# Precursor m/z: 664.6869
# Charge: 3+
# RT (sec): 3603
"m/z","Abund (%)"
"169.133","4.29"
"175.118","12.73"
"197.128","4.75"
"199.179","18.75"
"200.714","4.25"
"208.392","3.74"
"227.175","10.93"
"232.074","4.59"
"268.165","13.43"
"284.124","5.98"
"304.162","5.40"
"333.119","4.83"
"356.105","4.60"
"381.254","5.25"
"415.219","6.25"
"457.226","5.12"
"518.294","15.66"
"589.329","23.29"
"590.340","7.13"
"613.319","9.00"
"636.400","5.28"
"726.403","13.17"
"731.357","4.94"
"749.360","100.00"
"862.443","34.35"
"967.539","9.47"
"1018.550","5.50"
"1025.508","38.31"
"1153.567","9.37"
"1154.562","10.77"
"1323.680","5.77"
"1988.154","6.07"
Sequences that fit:
  ILLDDVGLQYIC[Carbamidomethyl]ATLER (high, 99%)
Molecular formula: C88H146N22O28S
Error: -0.4 ppm
Explained intensity: 80%
Protein's organism: Saccharomyces cerevisiae
Precursor neutral mass: 1991.039 Da
What each peak is: 749.36 = y_6, 1025.51 = y_8, 862.44 = y_7, 589.33 = y_5, 199.18 = a_2, 518.29 = y_4, 726.40 = b_7, 175.12 = y_1, 227.18 = b_2, 1154.56 = y_9 iso1, 967.54 = b_9, 1153.57 = y_9, 415.22 = int ATLE, 1323.68 = y_11, 304.16 = y_2, 457.23 = int LLDD, 731.36 = y_6-H2O, 232.07 = int C[Carbamidomethyl]A

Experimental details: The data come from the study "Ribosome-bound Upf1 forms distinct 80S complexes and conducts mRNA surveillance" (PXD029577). Sampled organism(s): Saccharomyces cerevisiae. Proteolysis: trypsin.